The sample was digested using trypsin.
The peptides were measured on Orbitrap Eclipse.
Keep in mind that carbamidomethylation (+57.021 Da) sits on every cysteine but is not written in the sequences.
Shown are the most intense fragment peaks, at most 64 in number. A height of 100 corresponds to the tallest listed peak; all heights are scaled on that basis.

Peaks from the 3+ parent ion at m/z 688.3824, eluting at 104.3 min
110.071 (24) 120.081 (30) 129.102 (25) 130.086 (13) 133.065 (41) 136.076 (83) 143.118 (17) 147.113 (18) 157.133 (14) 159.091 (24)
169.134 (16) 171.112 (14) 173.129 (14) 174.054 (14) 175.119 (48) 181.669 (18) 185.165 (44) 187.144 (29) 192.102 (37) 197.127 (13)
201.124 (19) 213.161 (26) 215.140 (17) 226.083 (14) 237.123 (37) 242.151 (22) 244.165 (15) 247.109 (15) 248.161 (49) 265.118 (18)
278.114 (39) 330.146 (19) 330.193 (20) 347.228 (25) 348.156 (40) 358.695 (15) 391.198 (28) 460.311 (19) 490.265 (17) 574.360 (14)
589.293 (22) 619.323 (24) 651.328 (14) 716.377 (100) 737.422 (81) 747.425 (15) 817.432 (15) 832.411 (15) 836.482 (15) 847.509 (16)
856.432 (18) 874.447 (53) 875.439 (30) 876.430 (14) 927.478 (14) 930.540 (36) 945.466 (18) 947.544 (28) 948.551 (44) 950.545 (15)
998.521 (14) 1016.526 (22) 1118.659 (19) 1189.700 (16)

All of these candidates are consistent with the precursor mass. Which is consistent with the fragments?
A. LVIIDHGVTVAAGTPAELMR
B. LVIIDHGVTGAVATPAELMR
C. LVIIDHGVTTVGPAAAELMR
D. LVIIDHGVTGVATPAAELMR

Final answer: A, LVIIDHGVTVAAGTPAELMR.

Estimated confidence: 99%
Matched peaks: 110.071 -> H immonium; 175.119 -> y1; 185.165 -> a2; 213.161 -> b2; 242.151 -> int. VAA; 358.695 -> y6^2; 619.323 -> y5; 716.377 -> y6; 817.432 -> y7; 847.509 -> b8; 856.432 -> y8-H2O; 874.447 -> y8; 927.478 -> y9-H2O; 930.540 -> b9-H2O; 948.551 -> b9; 998.521 -> y10-H2O; 1016.526 -> y10; 1118.659 -> b11; 1189.700 -> b12